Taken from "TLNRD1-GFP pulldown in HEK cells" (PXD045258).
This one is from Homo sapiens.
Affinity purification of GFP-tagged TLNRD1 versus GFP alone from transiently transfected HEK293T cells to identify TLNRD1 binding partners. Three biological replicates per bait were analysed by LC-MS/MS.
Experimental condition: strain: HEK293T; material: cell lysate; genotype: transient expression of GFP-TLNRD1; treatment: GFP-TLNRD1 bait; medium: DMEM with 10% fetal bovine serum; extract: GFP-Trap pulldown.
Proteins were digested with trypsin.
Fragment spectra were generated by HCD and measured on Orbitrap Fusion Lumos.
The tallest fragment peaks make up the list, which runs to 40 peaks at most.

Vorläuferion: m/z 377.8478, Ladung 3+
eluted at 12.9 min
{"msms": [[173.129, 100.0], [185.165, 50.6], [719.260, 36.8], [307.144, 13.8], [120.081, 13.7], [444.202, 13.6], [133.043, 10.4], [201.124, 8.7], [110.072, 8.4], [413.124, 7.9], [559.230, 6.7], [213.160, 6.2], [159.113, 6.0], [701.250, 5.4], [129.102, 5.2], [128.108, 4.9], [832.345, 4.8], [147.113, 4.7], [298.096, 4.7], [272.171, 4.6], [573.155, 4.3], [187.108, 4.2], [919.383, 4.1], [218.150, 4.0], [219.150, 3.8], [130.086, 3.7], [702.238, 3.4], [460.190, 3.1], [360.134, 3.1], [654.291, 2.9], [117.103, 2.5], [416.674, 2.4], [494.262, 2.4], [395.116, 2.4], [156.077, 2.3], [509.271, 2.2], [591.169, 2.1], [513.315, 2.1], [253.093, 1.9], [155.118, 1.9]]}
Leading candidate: LVSVC(+71.04)DHC(+57.02)K, favoured
Measured neutral mass: 1130.522 Da
Ions assigned:
185.17 a2
307.14 y2
444.20 y3
133.04 imm(C(cam))
110.07 imm(H)
413.12 int. DHC(+57.02)
559.23 y4
213.16 b2
129.10 y1-H2O
832.35 y6
147.11 y1
919.38 y7
130.09 y1-NH3
460.19 y7++
416.67 y6++